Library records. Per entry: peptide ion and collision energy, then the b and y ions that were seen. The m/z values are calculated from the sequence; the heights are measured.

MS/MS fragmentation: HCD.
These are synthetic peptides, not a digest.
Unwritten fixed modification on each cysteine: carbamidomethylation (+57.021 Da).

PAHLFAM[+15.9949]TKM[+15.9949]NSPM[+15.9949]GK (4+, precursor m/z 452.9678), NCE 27
    796.333/8 <y7>
    695.812/11 <y12++>
    649.297/9 <y6>
    637.805/16 <b11++>
    637.346/8 <b6>
    622.278/50 <y11++>
    586.759/23 <y10++>
    571.270/12 <y15+++>
    566.309/17 <b5>
    535.254/10 <y5>
    513.241/20 <y9++>
    454.550/14 <b12+++>
    448.222/100 <y4>
    443.218/11 <b8++>
    419.240/41 <b4>
    392.694/16 <b7++>
    351.170/7 <y3>
    319.176/18 <b6++>
    306.156/46 <b3>
    283.658/23 <b5++>
    268.131/5 <y5++>
    224.615/15 <y4++>
    204.134/11 <y2>
    169.097/5 <b2>
    147.113/8 <y1>

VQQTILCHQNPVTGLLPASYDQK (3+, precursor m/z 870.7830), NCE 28
    1502.785/2 <y14>
    1418.721/2 <b12>
    1388.742/6 <y13>
    1291.689/3 <y12>
    1222.600/14 <b10>
    1192.621/43 <y11>
    1128.078/6 <y20++>
    1108.557/3 <b9>
    1091.573/17 <y10>
    1077.554/3 <y19++>
    1034.552/4 <y9>
    1021.012/5 <y18++>
    980.498/2 <b8>
    964.470/4 <y17++>
    921.468/19 <y8>
    901.983/2 <b16++>
    884.455/4 <y16++>
    845.441/6 <b15++>
    843.439/2 <b7>
    808.384/100 <y7>
    788.899/9 <b14++>
    760.388/4 <b13++>
    751.896/3 <y14++>
    711.331/3 <y6>
    709.864/6 <b12++>
    694.875/5 <y13++>
    683.409/2 <b6>
    660.330/13 <b11++>
    640.294/8 <y5>
    611.803/20 <b10++>
    596.814/1 <y11++>
    570.325/5 <b5>
    554.782/1 <b9++>
    553.262/4 <y4>
    461.237/2 <y8++>
    457.241/5 <b4>
    404.695/7 <y7++>
    390.198/6 <y3>
    356.193/7 <b3>
    275.171/7 <y2>
    228.134/27 <b2>
    147.113/2 <y1>

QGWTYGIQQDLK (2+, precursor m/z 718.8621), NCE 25
    1308.658/8 <y11>
    1290.611/1 <b11>
    1251.637/16 <y10>
    1177.527/2 <b10>
    1065.557/56 <y9>
    964.510/64 <y8>
    934.442/2 <b8>
    806.383/3 <b7>
    801.446/100 <y7>
    744.425/12 <y6>
    636.278/3 <b5>
    631.341/29 <y5>
    626.322/10 <y10++>
    533.282/7 <y9++>
    503.282/13 <y4>
    482.759/5 <y8++>
    473.214/8 <b4>
    375.224/9 <y3>
    372.167/28 <b3>
    260.197/16 <y2>
    186.087/11 <b2>
    147.113/8 <y1>

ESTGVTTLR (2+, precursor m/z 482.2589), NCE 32
    834.468/5 <y8>
    747.436/21 <y7>
    646.388/45 <y6>
    589.367/20 <y5>
    490.298/100 <y4>
    389.251/17 <y3>
    375.151/1 <b4>
    374.222/1 <y7++>
    323.698/1 <y6++>
    318.130/1 <b3>
    295.187/1 <y5++>
    288.203/5 <y2>
    245.653/1 <y4++>
    217.082/4 <b2>
    175.119/9 <y1>

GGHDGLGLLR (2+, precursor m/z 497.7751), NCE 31
    820.431/4 <b9>
    743.441/77 <y7>
    707.347/6 <b8>
    628.414/58 <y6>
    594.263/2 <b7>
    571.393/9 <y5>
    537.242/10 <b6>
    469.264/14 <y9++>
    458.309/23 <y4>
    440.754/100 <y8++>
    424.158/5 <b5>
    401.287/3 <y3>
    367.136/26 <b4>
    288.203/4 <y2>
    252.109/28 <b3>
    175.119/17 <y1>
    115.050/1 <b2>

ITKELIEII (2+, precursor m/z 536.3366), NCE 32
    958.582/16 <y8>
    940.571/18 <b8>
    857.534/9 <y7>
    827.487/100 <b7>
    698.445/32 <b6>
    585.361/37 <b5>
    472.277/24 <b4>
    470.789/2 <b8++>
    414.247/8 <b7++>
    374.229/3 <y3>
    343.234/4 <b3>
    245.186/39 <y2>
    215.139/22 <b2>
    132.102/61 <y1>

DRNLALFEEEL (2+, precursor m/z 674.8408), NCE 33
    1217.580/13 <b10>
    1088.537/40 <b9>
    959.495/59 <b8>
    830.452/58 <b7>
    683.383/100 <b6>
    570.299/47 <b5>
    499.262/12 <b4>
    480.251/3 <b8++>
    415.730/3 <b7++>
    386.178/6 <b3>
    342.195/4 <b6++>
    285.653/2 <b5++>
    272.135/5 <b2>
    261.145/7 <y2>
    132.102/37 <y1>

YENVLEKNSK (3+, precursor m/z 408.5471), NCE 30
    817.478/22 <y7>
    718.409/100 <y6>
    605.325/68 <y5>
    530.785/73 <y9++>
    506.225/11 <b4>
    476.283/36 <y4>
    466.264/46 <y8++>
    409.243/32 <y7++>
    407.156/23 <b3>
    359.708/16 <y6++>
    348.188/29 <y3>
    293.113/25 <b2>
    234.145/15 <y2>
    147.113/38 <y1>

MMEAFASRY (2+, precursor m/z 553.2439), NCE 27
    974.440/23 <y8>
    924.407/1 <b8>
    843.400/100 <y7>
    714.357/55 <y6>
    643.320/47 <y5>
    610.236/1 <b5>
    496.251/32 <y4>
    487.724/4 <y8++>
    463.168/8 <b4>
    462.707/1 <b8++>
    425.214/13 <y3>
    422.203/1 <y7++>
    392.131/21 <b3>
    338.182/2 <y2>
    322.164/3 <y5++>
    263.088/35 <b2>
    182.081/1 <y1>